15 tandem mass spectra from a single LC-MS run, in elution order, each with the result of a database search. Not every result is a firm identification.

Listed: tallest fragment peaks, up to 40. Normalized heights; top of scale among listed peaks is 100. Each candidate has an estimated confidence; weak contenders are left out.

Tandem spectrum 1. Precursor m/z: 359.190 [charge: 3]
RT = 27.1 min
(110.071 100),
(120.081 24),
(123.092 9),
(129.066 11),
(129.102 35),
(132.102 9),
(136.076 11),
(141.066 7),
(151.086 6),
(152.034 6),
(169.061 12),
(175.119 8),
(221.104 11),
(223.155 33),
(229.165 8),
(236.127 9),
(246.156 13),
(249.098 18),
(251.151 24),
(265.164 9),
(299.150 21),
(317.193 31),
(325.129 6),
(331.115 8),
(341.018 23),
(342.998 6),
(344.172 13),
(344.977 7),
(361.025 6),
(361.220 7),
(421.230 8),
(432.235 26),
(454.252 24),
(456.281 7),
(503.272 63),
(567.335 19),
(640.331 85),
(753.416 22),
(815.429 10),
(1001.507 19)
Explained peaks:
immonium H 110.071
b2-NH3 169.061
int(HL-CO) 223.155
int(HL) 251.151
y2-NH3 344.172
y3 432.235
y4 503.272
y5 640.331
y6 753.416
y8-NH3 1001.507
Best match: GQHLHAARW
Confidence: 99%
Other contenders: none
Cleavages seen: 4 of 8

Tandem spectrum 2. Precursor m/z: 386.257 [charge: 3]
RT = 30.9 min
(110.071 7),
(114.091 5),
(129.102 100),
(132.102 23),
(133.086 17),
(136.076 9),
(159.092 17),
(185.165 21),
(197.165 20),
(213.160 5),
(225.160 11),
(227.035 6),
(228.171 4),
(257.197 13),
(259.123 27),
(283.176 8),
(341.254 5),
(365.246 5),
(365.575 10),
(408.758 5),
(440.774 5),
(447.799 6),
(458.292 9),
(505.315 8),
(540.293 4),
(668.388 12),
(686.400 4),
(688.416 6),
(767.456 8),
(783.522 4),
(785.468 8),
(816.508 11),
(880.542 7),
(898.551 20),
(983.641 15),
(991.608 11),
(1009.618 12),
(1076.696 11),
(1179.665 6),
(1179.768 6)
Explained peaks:
y1-H2O 114.091
y1 132.102
immonium W 159.092
b2-NH3 225.160
b3 341.254
y6^2 408.758
b7-NH3^2 447.799
y7^2 458.292
y5 688.416
y6 816.508
y7-NH3 898.551
Best match: KLVKKKWNL
Confidence: 99%
Other contenders: none
Cleavages seen: 4 of 8

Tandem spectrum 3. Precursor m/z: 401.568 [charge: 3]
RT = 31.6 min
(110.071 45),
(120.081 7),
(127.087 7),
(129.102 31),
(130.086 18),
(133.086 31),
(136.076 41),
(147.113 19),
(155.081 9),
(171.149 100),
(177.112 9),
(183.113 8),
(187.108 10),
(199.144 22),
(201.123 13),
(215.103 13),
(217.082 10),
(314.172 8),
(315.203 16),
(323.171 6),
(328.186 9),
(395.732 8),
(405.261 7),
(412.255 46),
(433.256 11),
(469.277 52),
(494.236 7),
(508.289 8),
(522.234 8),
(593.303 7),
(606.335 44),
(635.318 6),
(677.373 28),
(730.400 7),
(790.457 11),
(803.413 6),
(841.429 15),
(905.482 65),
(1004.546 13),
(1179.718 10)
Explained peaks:
immonium H 110.071
int(GP-CO) 127.087
y1-H2O 129.102
y1-NH3 130.086
y1 147.113
int(GP) 155.081
a2 171.149
int(VD-CO) 187.108
b2 199.144
y2-NH3 201.123
int(VD) 215.103
int(VVD) 314.172
y3 315.203
int(GPPA) 323.171
int(VDI) 328.186
y8^2 395.732
y4 412.255
y5 469.277
y6 606.335
y7 677.373
y8 790.457
y9 905.482
y10 1004.546
Best match: VVVDIAHGPPAK
Confidence: 99%
Other contenders: none
Cleavages seen: 9 of 11

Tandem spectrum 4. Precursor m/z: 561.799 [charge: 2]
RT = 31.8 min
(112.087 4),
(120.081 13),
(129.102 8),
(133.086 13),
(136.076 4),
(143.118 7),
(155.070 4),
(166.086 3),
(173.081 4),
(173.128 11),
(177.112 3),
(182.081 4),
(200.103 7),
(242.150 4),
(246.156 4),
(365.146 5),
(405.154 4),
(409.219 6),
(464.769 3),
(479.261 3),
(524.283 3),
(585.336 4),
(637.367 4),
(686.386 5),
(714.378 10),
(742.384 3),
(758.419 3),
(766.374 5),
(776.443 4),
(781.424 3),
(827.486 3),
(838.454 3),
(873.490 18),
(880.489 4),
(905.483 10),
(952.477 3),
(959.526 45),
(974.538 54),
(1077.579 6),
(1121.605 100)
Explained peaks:
immonium R-NH3 112.087
immonium Y 136.076
a2 173.128
y1 182.081
y3 409.219
b5 585.336
a6 686.386
b6 714.378
y6 766.374
Best match: SLREVEARY
Confidence: 90%
Other contenders: none
Cleavages seen: 4 of 8

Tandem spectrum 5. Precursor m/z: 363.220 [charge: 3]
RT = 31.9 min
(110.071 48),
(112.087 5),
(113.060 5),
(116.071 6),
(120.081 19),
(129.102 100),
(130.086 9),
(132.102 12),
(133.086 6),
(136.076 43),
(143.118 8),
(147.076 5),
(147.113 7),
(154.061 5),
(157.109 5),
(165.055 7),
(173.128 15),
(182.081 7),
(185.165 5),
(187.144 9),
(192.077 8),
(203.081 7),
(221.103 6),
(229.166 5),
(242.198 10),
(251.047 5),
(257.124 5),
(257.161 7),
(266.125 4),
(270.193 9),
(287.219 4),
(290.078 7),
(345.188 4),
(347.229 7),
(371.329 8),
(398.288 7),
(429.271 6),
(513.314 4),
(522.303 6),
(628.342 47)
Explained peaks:
immonium R-NH3 112.087
y1 132.102
a2 242.198
b4^2 257.161
b2 270.193
y3 347.229
b3 398.288
b4 513.314
b5 628.342
Best match: RLKDDIKSI
Confidence: 99%
Other contenders: none
Cleavages seen: 6 of 8

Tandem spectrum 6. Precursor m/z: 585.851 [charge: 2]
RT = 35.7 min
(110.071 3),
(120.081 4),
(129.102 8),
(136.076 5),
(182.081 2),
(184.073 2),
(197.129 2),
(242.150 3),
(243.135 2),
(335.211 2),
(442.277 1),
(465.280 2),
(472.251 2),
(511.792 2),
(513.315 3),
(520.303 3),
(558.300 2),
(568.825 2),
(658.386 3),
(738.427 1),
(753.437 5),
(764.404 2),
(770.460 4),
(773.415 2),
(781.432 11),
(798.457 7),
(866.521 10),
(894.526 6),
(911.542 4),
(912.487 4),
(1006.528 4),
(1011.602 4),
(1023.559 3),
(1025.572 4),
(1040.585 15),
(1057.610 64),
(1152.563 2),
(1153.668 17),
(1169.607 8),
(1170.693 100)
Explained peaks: no ion series assigned
Best match: none found

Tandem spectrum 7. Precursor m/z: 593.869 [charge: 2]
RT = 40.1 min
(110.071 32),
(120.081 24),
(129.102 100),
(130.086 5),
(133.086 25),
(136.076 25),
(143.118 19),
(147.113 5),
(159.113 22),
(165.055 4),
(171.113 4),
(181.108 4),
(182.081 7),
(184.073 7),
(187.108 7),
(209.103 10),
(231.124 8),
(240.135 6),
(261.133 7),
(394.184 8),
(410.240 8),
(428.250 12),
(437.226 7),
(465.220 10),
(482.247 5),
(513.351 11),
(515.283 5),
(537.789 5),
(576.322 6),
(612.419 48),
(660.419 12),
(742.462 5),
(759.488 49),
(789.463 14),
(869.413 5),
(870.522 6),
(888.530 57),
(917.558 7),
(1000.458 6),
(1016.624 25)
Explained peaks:
immonium F 120.081
a2 143.118
b2 171.113
b4-H2O 410.240
b4 428.250
y5 612.419
y6-NH3 742.462
y6 759.488
y7-H2O 870.522
y7 888.530
y8 1016.624
Best match: GLKEFPIKRV
Confidence: 90%
Other contenders: none
Cleavages seen: 4 of 9

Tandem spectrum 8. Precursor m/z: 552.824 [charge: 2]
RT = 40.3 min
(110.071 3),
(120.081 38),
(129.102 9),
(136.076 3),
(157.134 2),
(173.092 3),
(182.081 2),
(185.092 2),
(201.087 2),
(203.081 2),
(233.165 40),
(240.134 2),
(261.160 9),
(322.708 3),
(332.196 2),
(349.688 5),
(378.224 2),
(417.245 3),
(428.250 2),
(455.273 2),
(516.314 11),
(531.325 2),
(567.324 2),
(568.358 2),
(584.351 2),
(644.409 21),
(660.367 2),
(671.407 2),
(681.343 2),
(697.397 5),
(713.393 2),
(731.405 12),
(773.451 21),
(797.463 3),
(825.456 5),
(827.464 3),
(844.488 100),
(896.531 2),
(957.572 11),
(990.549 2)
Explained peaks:
immonium F 120.081
int(AE-CO) 173.092
int(AE) 201.087
a2 233.165
b2 261.160
y5^2 322.708
b3 332.196
y6-H2O^2 378.224
y3 417.245
int(AEKV) 428.250
y4 516.314
y5 644.409
y6 773.451
y8 957.572
Best match: FIAEKVREI
Confidence: 99%
Other contenders: none
Cleavages seen: 6 of 8
Another precursor seems to contribute: RVAQLEQVY/2 at m/z 553.30, with y1 182.081, b4 455.273, b5 568.358, b6 697.397, b7 825.456

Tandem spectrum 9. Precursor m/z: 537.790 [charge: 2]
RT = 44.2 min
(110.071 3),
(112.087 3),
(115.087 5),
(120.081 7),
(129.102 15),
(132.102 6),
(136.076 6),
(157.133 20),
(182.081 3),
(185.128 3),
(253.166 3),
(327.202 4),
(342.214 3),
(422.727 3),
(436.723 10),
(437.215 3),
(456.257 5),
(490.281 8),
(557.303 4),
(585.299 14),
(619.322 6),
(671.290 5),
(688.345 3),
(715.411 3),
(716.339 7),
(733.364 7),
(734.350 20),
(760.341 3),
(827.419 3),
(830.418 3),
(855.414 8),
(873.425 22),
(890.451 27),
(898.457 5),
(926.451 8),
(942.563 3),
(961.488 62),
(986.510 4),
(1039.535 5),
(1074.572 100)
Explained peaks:
immonium R-NH3 112.087
y1 132.102
a2 157.133
b2 185.128
y3-NH3 342.214
b7^2 436.723
y7-NH3^2 437.215
b4 456.257
y4 490.281
a5 557.303
b5 585.299
y5 619.322
a6 688.345
b6 716.339
y6 734.350
b7-NH3 855.414
y7-NH3 873.425
y7 890.451
b8-NH3 926.451
y8-NH3 986.510
p 1074.572
Best match: ALRDEMRAL
Confidence: 99%
Other contenders: none
Cleavages seen: 7 of 8

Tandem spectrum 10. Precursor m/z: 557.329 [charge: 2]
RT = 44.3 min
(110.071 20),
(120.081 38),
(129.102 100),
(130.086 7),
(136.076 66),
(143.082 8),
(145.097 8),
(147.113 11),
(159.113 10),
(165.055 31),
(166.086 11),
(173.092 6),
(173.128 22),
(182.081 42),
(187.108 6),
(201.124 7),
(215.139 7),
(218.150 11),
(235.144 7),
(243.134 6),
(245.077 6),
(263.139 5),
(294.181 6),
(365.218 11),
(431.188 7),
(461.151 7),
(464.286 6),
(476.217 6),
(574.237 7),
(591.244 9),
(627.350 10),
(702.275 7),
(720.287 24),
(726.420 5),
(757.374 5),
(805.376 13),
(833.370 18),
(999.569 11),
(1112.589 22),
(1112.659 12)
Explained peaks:
immonium F 120.081
y1 166.086
y2 294.181
Best match: KMFKSVVKF
Confidence: 55%
Other contenders: SLLLDSPAVAK [5%]
Another precursor seems to contribute: ATNTVYVFAK/2 at m/z 557.30, with y1 147.113, b2 173.092, y2 218.150, y3 365.218, y4 464.286, y5 627.350, y6 726.420

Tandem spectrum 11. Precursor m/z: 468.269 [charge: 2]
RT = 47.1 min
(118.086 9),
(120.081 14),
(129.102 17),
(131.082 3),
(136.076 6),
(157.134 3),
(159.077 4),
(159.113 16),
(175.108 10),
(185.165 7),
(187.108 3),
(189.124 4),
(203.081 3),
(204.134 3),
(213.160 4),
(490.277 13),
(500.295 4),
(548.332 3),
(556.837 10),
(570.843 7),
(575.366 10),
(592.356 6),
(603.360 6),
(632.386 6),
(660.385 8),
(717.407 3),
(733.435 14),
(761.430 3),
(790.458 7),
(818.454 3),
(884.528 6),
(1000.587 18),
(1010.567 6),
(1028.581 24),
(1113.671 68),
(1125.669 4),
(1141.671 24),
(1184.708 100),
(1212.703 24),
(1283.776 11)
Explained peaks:
y1 118.086
immonium Y 136.076
y2 175.108
b4 490.277
a5 575.366
b5 603.360
a6 632.386
b6 660.385
a7 733.435
b7 761.430
a8 790.458
b8 818.454
Best match: RLYGLGTGV
Confidence: 90%
Other contenders: none
Cleavages seen: 5 of 8

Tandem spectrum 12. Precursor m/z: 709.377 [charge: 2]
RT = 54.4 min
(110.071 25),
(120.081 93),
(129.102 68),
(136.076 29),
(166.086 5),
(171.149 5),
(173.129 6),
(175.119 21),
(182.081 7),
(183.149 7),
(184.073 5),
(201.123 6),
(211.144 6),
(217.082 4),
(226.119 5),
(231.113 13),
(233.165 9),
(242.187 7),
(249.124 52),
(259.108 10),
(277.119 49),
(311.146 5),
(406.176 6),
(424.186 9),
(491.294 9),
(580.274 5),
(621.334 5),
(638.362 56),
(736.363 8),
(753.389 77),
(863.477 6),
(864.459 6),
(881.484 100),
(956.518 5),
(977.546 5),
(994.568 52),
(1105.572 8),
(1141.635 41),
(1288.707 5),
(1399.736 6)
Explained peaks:
immonium F 120.081
y1 175.119
int(LK) 242.187
a2 249.124
b2-H2O 259.108
b2 277.119
b3-H2O 406.176
b3 424.186
y4 491.294
y5-NH3 621.334
y5 638.362
y6-NH3 736.363
y6 753.389
y7-H2O 863.477
y7-NH3 864.459
y7 881.484
y8-NH3 977.546
y8 994.568
y9 1141.635
y10 1288.707
Best match: EFFLKDFSTKR
Confidence: 99%
Other contenders: none
Cleavages seen: 8 of 10

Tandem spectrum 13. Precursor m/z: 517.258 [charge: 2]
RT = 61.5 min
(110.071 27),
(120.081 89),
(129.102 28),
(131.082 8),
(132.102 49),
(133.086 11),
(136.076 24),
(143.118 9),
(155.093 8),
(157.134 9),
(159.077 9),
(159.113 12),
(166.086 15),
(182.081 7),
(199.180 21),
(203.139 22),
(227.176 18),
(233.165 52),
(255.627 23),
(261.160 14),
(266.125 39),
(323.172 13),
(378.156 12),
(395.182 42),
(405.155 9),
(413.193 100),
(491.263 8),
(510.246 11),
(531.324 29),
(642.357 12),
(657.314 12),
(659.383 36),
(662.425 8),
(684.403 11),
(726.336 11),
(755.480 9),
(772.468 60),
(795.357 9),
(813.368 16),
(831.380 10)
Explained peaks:
immonium H 110.071
immonium F 120.081
int(SA-CO) 131.082
y1 132.102
int(SA) 159.077
y2 203.139
b4^2 255.627
b2 266.125
b3-H2O 395.182
b3 413.193
b4 510.246
b5 657.314
b6-H2O 726.336
b7-H2O 813.368
b7 831.380
Best match: HQFPFSSAL
Confidence: 99%
Other contenders: none
Cleavages seen: 6 of 8

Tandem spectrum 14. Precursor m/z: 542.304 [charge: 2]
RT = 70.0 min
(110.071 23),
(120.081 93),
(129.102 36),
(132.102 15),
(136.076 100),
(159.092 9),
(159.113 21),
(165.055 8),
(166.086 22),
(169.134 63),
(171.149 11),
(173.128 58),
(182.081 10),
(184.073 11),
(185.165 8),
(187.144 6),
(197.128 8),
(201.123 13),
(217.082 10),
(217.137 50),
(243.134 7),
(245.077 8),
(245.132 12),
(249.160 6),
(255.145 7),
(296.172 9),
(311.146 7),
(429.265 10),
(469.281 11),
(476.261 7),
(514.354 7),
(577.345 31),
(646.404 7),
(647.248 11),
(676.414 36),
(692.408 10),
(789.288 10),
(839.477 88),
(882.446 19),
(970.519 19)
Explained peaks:
immonium F 120.081
immonium Y 136.076
y1 166.086
a2 217.137
b2 245.132
int(YVGR) 476.261
y5 577.345
y6 676.414
y7 839.477
y8 970.519
Best match: LMYVGRVVF
Confidence: 99%
Other contenders: none
Cleavages seen: 5 of 8

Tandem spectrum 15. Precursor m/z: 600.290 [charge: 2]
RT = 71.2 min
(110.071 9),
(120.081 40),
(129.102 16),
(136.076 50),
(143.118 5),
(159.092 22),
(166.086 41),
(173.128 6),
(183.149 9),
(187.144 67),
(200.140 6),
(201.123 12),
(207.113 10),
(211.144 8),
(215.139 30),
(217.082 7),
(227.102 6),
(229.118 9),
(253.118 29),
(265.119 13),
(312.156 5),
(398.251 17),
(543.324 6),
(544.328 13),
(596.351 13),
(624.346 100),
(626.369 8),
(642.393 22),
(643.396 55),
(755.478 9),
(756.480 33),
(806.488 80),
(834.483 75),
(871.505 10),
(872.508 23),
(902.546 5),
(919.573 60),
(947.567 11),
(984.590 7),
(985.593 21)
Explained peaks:
immonium F 120.081
y1-H2O 129.102
immonium Y 136.076
immonium W 159.092
y2-H2O 200.140
y2-NH3 201.123
a2 265.119
Best match: YENLFEWAK
Confidence: 60%
Other contenders: none
Another precursor seems to contribute: RQLPEPLISF/2 at m/z 600.34, with y1 166.086, y2 253.118, b3 398.251, b5 624.346, b7 834.483, b8 947.567

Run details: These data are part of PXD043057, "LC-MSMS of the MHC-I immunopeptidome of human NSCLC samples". Sample source (organism): Homo sapiens. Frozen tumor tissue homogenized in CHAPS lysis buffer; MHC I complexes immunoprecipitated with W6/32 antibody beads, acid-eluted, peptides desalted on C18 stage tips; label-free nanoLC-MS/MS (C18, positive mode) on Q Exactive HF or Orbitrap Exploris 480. The sample: material: lung tumor tissue; clinical group: non-small cell lung carcinoma; extract: MHC class I immunoprecipitation (W6/32), eluted peptides. Enzyme field: none; sample not digested.